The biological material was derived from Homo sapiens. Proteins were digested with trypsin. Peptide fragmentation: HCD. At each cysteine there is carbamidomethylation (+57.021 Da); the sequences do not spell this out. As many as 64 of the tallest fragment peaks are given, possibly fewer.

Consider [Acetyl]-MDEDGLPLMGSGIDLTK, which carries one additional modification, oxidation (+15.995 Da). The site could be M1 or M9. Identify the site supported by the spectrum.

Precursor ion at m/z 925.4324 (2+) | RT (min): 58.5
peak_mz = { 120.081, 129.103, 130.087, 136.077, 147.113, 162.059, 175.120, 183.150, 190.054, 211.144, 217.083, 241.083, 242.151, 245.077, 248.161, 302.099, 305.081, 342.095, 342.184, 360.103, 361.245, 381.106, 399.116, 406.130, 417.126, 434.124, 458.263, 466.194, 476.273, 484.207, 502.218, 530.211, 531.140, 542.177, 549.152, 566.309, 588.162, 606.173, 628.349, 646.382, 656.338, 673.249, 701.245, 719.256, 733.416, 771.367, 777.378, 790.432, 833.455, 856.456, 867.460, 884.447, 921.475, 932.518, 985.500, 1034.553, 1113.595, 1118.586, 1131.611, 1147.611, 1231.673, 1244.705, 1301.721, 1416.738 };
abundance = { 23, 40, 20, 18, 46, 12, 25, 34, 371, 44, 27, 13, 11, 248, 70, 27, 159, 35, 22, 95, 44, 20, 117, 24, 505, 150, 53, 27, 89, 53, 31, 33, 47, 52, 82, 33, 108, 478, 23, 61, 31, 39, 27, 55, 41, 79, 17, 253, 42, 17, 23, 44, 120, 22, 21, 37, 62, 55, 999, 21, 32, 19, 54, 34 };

Checked against b1 at 190.054, b5 at 606.173 and y11 at 1131.611: M1 fits, no fit for M9. Result: site M1, [Acetyl]-M[Oxidation]DEDGLPLMGSGIDLTK.

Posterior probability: 0.99
Peak labels: 1131.61 y11 | 417.13 internal-DEDG | 606.17 b5 | 190.05 b1 | 790.43 y8 | 245.08 internal-DE | 305.08 b2 | 434.12 b3 | 921.48 y9 | 588.16 b5-H2O | 360.10 internal-DED | 476.27 y4 | 549.15 b4 | 248.16 y2 | 1113.60 y11-H2O | 646.38 y6 | 719.26 b6 | 1301.72 y13 | 458.26 y4-H2O | 542.18 b5-CH4SO | 531.14 b4-H2O | 147.11 y1 | 211.14 internal-LP | 361.25 y3 | 733.42 y7 | 129.10 y1-H2O | 1034.55 y10 | 342.10 internal-DED-H2O | 1416.74 y14 | 183.15 internal-LP-CO | 566.31 y11(2+) | 701.25 b6-H2O | 302.10 internal-EDG | 217.08 internal-DE-CO | 406.13 a3 | 342.18 internal-PLM | 130.09 y1-NH3 | 1244.71 y12 | 241.08 b2-CH4SO | 162.06 a1